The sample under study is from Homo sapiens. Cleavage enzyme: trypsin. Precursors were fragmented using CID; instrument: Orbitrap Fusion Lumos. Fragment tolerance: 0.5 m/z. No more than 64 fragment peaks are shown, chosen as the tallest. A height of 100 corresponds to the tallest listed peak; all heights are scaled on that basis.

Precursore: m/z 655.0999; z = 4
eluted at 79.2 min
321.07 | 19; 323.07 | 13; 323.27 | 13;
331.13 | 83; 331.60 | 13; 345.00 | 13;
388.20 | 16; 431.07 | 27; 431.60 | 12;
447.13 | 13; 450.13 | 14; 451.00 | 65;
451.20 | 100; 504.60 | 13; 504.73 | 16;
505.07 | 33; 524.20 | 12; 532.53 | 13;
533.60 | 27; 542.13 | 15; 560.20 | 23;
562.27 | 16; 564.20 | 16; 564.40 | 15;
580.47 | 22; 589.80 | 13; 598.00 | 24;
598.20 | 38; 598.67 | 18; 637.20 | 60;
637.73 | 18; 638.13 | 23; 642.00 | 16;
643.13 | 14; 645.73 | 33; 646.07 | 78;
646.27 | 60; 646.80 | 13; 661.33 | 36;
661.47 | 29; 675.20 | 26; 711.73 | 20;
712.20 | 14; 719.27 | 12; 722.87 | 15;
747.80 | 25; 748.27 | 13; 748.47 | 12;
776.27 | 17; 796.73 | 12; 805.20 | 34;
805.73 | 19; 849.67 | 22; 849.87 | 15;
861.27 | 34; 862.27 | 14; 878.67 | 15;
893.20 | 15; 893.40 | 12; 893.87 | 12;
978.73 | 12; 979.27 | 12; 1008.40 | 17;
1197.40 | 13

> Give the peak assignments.
ion	m/z
y1 +K[+304.2071]	451.20
y2 +I	564.20
y3 +P	661.33
y3^2	331.13
y4^2 +N	388.20
y8^2	598.20
y9^2 +K[+114.0317]	719.27
y10^2 +G	747.80
y11^2 +D	805.20
b2 +[+304.2071]-AA	447.13
b3 +I	560.20
b4 +D	675.20
b5 +W	861.27
b6 +F	1008.40
b9^2 +DGK[+114.0317]	711.73
b10^2 +E	776.27
b11^2 +F	849.87
b12^2 +S	893.20
b14^2 +GN	978.73
b5 isotope	862.27

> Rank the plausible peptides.
1) [+304.2071]-AAIDWFDGK[+114.0317]EFSGNPIK[+304.2071] - high, 90%

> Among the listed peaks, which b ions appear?
b2, b3, b4, b5, b6, b9, b10, b11, b12 and b14.

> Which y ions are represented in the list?
y1, y2, y3, y4, y8, y9, y10 and y11.

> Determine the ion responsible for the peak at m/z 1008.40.
m/z 1008.40 = b6; the first 6 residues (AAIDWF), charge 1+.

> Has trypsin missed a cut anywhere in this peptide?
Zero.